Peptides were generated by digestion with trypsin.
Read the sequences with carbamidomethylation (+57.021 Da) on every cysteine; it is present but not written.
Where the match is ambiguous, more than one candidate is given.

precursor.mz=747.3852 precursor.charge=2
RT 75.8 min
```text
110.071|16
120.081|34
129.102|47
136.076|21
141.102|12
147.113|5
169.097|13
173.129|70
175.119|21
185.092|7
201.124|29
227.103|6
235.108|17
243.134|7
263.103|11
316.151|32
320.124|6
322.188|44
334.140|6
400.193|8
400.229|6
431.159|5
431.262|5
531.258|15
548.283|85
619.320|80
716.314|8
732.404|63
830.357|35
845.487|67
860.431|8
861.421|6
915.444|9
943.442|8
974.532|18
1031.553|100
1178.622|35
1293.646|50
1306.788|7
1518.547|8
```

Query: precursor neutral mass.
Neutral mass = 2 × (m/z − 1.00728) = 1492.756 Da.

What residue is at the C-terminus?
R = arginine.

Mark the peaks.
y1: 175.12
y2: 322.19
y4: 548.28
y5: 619.32
y6: 732.40
y7: 845.49
y8: 974.53
y9: 1031.55
y10: 1178.62
y11: 1293.65
b2: 201.12
b3: 316.15
y4-NH3: 531.26
a2: 173.13
internal-AP-CO: 141.10
internal-AP: 169.10
internal-PE: 227.10
internal-DF-CO: 235.11
internal-EL: 243.13
internal-DF: 263.10
internal-DFG: 320.12
internal-FGE: 334.14
Imm-F: 120.08

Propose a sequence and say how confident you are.
SIDFGELLAPEFR (prob. 0.99)